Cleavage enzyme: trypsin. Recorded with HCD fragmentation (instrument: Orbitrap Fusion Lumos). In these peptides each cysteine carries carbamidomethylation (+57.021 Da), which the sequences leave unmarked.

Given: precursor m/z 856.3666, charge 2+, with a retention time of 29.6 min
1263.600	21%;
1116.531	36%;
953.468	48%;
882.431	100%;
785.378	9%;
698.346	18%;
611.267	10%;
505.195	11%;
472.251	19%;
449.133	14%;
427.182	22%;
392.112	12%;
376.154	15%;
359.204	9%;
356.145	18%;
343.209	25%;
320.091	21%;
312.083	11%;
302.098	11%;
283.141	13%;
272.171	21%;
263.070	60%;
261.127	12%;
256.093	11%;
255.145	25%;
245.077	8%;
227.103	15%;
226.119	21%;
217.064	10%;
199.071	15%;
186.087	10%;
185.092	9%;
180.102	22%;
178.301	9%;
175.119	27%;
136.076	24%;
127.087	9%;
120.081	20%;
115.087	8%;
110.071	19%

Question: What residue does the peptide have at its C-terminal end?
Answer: R, arginine.

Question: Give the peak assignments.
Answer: y(1) (175.12) | y(2) (272.17) | y(3) (343.21) | y(4) (472.25) | y(6) (698.35) | y(7) (785.38) | y(8) (882.43) | y(9) (953.47) | y(10) (1116.53) | y(11) (1263.60) | b(2) (263.07) | b(3) (320.09) | b(4) (449.13) | y(2)-17 (255.15) | b(2)-64 (199.07) | b(3)-64 (256.09) | int. PS (185.09) | int. PE (227.10) | int. DGE (302.10) | int. PEE (356.15) | int. PEEA (427.18) | int. PSPEEA (611.27) | F immonium (120.08) | Y immonium (136.08)

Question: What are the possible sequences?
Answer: M(+15.99)DGEFYAPSPEEAPR
How sure: 0.99

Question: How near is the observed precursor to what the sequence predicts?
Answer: That is an error of -0.5 ppm, since the calculated m/z is 856.3671.

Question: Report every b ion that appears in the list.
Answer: b2, b3 and b4.